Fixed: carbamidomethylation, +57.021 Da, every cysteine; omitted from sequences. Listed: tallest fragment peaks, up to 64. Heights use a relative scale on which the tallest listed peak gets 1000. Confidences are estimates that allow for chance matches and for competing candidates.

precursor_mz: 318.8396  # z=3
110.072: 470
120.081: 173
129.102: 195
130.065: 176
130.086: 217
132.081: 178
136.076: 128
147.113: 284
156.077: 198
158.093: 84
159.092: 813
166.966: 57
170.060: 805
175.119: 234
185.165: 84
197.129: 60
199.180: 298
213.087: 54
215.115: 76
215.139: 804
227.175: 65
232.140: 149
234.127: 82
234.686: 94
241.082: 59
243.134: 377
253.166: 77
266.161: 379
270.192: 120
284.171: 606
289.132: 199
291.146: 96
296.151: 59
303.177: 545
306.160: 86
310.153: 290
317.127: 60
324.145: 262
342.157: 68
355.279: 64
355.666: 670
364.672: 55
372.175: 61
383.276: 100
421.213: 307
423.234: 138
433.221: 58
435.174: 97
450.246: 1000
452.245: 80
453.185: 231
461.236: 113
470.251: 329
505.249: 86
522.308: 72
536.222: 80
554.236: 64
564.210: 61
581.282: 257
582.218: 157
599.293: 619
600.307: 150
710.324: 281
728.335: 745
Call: ILEEWHK
Probability correct: 99%
Chemical formula: C45H67N11O12; Calculated monoisotopic mass: 953.4971 Da; Intensity explained: 57%; Organism: Homo sapiens; Precursor neutral mass: 953.497 Da; Residues whose order the peaks leave open: none
Assigned peaks: 110.072 [imm. H], 129.102 [y1-H2O], 130.086 [y1-NH3], 147.113 [y1], 159.092 [imm. W], 199.180 [a2], 215.139 [internal-LE-CO], 227.175 [b2], 243.134 [internal-LE], 266.161 [y2-H2O], 284.171 [y2], 291.146 [y4-H2O^2], 296.151 [internal-WH-CO], 324.145 [internal-WH], 355.666 [y5-H2O^2], 364.672 [y5^2], 372.175 [internal-LEE], 421.213 [y6^2], 435.174 [internal-EWH-H2O], 453.185 [internal-EWH], 470.251 [y3], 581.282 [y4-H2O], 599.293 [y4], 710.324 [y5-H2O], 728.335 [y5]

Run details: The sample is from Homo sapiens. Protein cleavage by trypsin. Fragmented using HCD.